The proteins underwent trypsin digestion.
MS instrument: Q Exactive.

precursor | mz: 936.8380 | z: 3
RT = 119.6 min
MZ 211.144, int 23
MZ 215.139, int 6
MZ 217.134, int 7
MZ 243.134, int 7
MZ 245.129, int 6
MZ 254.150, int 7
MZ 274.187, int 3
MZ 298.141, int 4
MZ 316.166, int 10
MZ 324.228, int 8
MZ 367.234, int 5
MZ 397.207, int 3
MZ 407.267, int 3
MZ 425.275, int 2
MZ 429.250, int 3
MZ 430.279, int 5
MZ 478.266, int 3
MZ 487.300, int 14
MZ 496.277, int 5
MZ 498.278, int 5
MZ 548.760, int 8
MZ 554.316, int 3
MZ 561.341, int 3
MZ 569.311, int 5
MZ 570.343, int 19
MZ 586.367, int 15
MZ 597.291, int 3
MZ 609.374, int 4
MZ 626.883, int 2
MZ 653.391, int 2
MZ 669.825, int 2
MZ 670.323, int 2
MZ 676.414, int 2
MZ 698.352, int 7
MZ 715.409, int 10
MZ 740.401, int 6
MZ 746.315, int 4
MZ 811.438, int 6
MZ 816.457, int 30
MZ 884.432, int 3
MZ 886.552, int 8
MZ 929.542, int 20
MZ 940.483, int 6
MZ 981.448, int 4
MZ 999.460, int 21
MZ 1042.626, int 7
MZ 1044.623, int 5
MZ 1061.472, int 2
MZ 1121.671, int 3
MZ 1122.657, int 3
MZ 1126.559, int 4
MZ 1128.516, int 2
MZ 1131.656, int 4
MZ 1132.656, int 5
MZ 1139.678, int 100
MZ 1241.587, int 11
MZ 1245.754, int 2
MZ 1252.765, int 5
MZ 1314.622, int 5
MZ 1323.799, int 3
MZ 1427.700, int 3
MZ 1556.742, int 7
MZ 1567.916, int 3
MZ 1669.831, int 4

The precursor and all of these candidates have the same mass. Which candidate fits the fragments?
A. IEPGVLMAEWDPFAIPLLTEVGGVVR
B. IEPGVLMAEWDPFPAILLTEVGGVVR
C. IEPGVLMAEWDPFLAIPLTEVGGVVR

Answer A: IEPGVLMAEWDPFAIPLLTEVGGVVR.

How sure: almost certain, 99%
Peak labels:
ion	m/z
internal IP	211.144
a2	215.139
internal PF-CO	217.134
b2	243.134
internal PF	245.129
internal PGV	254.150
y2	274.187
internal PFA	316.166
internal IPL	324.228
internal PGVL	367.234
b4	397.207
internal PLLT	425.275
internal PFAI	429.250
y4	430.279
b5-H2O	478.266
y5	487.300
b5	496.277
internal PGVLM	498.278
internal PLLTE	554.316
y11-H2O++	561.341
internal PGVLMA	569.311
y11++	570.343
y6	586.367
y12++	626.883
internal PLLTEV	653.391
y7	715.409
b7	740.401
b8	811.438
y8	816.457
y9	929.542
b9	940.483
y10	1042.626
y11-H2O	1121.671
y11-NH3	1122.657
b10	1126.559
y11	1139.678
b11	1241.587
y12	1252.765
y13	1323.799
b14	1556.742
y15	1567.916
b15	1669.831